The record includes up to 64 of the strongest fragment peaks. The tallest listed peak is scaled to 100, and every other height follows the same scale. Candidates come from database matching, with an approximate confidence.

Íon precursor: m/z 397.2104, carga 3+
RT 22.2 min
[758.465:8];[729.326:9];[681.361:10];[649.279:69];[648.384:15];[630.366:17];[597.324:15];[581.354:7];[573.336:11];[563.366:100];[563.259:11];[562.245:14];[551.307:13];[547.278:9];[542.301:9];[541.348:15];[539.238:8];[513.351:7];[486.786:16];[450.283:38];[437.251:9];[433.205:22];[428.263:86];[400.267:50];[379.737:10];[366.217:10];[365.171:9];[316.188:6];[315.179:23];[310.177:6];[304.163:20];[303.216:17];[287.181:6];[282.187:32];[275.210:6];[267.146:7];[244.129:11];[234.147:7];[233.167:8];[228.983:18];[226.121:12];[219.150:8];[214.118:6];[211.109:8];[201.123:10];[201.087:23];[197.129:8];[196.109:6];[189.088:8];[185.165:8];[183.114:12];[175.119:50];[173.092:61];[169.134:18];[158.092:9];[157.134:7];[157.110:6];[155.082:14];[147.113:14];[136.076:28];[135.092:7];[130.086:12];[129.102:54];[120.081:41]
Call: RASILSEEER - 99%
Formula: C48H84N16O19 | Precursor error: -0.4 ppm | Intensity explained: 32% | Cleavages seen: 7 of 9 | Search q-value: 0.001 | Observed mass: 1188.609 Da | Residues whose order the peaks leave open: R1-S3
Peak annotations: 428.263 = b4; 649.279 = y5; 400.267 = a4; 175.119 = y1; 315.179 = b3; 433.205 = y3; 304.163 = y2; 541.348 = b5; 562.245 = y4; 158.092 = b3²⁺; 513.351 = a5; 287.181 = a3; 157.110 = y1-H2O

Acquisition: Recorded for this sample: organism: Metallosphaera javensis and Candidatus Micrarchaeota ARM-1; material: whole cells; treatment: co-culture with symbiont ARM-1. Protein cleavage by trypsin. Instrument: Orbitrap Exploris 480, HCD.